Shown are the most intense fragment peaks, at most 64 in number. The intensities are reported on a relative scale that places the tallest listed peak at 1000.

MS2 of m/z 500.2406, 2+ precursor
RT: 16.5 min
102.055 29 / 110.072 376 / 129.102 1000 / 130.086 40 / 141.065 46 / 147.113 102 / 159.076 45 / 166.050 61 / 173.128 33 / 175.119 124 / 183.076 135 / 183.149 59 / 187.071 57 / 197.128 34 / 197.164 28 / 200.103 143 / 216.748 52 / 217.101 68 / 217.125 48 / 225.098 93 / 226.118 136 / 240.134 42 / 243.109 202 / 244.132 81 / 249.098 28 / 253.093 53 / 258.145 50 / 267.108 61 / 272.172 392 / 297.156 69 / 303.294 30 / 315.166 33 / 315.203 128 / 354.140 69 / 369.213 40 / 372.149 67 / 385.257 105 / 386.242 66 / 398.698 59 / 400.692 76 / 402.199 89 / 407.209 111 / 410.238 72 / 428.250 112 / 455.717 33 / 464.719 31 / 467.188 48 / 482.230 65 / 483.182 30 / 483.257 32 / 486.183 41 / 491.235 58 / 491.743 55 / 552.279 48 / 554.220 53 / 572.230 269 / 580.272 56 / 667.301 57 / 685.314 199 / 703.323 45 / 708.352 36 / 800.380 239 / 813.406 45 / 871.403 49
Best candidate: AQPSDN(deam)APAK
Certainty: probable, 95%
Mass error: -0.2 ppm
Share of listed intensity explained: 40%
Backbone bonds with an ion: 6 of 9
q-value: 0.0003
Protein match: Myc box-dependent-interacting protein 1 (BIN1, O00499)
Residues: 283-292
Species: Homo sapiens
Precursor neutral mass: 998.467 Da
Order not fixed by the main ion series: S4-N6, P8-A9
Interpreted peaks:
102.055 29 "?" / 110.072 376 "?" / 129.102 1000 "y1-H2O" / 130.086 40 "y1-NH3" / 141.065 46 "?" / 147.113 102 "y1" / 159.076 45 "?" / 166.050 61 "?" / 173.128 33 "?" / 175.119 124 "?" / 183.076 135 "b2-NH3" / 183.149 59 "?" / 187.071 57 "?" / 197.128 34 "?" / 197.164 28 "?" / 200.103 143 "b2" / 216.748 52 "?" / 217.101 68 "?" / 217.125 48 "?" / 225.098 93 "?" / 226.118 136 "?" / 240.134 42 "int(APA)" / 243.109 202 "?" / 244.132 81 "?" / 249.098 28 "?" / 253.093 53 "?" / 258.145 50 "?" / 267.108 61 "?" / 272.172 392 "?" / 297.156 69 "b3" / 303.294 30 "?" / 315.166 33 "?" / 315.203 128 "y3" / 354.140 69 "?" / 369.213 40 "y4-NH3" / 372.149 67 "?" / 385.257 105 "?" / 386.242 66 "y4" / 398.698 59 "?" / 400.692 76 "y8 2+" / 402.199 89 "?" / 407.209 111 "?" / 410.238 72 "?" / 428.250 112 "?" / 455.717 33 "y9-H2O 2+" / 464.719 31 "y9 2+" / 467.188 48 "?" / 482.230 65 "?" / 483.182 30 "?" / 483.257 32 "?" / 486.183 41 "int(PSDN(deam)A)" / 491.235 58 "precursor-H2O 2+" / 491.743 55 "?" / 552.279 48 "?" / 554.220 53 "?" / 572.230 269 "?" / 580.272 56 "?" / 667.301 57 "?" / 685.314 199 "y7-H2O" / 703.323 45 "y7" / 708.352 36 "?" / 800.380 239 "y8" / 813.406 45 "?" / 871.403 49 "?"

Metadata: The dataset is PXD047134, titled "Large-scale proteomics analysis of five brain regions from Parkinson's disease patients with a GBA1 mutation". Sample species: Homo sapiens. The sample: material: brain tissue; clinical group: idiopathic Parkinson's disease. Digested with trypsin. Instrument used: Q Exactive HF. Fragmentation used: HCD.